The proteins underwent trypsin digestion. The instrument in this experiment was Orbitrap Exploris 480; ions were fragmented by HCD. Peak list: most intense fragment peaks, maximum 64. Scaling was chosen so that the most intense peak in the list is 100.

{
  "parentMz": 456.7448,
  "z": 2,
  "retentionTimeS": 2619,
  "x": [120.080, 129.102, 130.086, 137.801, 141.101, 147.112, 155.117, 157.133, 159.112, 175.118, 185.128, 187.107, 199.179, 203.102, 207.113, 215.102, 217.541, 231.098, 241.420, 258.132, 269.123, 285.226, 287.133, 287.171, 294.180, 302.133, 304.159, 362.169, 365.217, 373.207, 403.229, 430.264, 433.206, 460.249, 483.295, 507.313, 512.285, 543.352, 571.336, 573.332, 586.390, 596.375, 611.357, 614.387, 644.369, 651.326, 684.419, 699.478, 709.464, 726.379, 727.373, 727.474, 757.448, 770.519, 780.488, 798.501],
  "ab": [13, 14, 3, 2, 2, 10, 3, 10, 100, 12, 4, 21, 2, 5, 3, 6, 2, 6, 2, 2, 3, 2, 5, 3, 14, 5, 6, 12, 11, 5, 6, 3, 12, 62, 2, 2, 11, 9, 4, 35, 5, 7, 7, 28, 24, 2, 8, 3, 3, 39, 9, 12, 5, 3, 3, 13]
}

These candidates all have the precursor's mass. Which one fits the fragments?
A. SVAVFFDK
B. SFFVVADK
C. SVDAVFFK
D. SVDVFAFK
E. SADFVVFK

(D)

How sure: 99%
Peak labels:
ion	m/z
y1	147.11
y2	294.18
y3	365.22
y4	512.29
y5	611.36
y6	726.38
b2	187.11
b3	302.13
y1-H2O	129.10
y1-NH3	130.09
a2	159.11
DVF internal	362.17
DVFA internal	433.21
immonium F	120.08